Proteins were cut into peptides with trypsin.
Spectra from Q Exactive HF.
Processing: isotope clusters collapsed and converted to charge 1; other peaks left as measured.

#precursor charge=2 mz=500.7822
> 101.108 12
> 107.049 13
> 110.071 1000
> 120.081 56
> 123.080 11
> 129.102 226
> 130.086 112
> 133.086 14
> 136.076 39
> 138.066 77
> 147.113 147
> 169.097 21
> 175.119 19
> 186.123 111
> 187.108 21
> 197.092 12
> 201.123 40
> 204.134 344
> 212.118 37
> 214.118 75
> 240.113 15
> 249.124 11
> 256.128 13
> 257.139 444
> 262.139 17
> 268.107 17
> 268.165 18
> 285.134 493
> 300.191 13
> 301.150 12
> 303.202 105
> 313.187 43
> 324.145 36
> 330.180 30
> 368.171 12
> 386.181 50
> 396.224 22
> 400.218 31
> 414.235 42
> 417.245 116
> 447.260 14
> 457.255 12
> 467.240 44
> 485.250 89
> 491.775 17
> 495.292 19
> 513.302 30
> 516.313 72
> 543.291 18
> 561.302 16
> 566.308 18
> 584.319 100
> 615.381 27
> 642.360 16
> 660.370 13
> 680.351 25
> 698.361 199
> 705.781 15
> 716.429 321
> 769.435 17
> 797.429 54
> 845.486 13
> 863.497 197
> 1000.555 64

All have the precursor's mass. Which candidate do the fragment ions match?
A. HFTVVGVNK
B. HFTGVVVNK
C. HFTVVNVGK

Chosen: C (HFTVVNVGK).

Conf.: 99%
Fragment annotation: 110.071 (H immonium), 285.134 (b2), 257.139 (a2), 204.134 (y2), 716.429 (y7), 129.102 (y1-H2O), 698.361 (b6), 863.497 (y8), 147.113 (y1), 417.245 (y4), 130.086 (y1-NH3), 186.123 (y2-H2O), 303.202 (y3), 584.319 (b5), 485.250 (b4), 214.118 (int. VN), 516.313 (y5), 1000.555 (parent), 120.081 (F immonium), 797.429 (b7), 386.181 (b3), 467.240 (b4-H2O), 313.187 (int. VVN), 414.235 (int. TVVN), 201.123 (int. TV), 400.218 (y4-NH3), 615.381 (y6), 680.351 (b6-H2O), 187.108 (y2-NH3), 566.308 (b5-H2O), 491.775 (parent-H2O 2+), 769.435 (a7), 447.260 (int. FTVV), 845.486 (y8-H2O), 300.191 (int. TVV), 101.108 (K immonium), 457.255 (a4), 368.171 (b3-H2O), 249.124 (int. FT)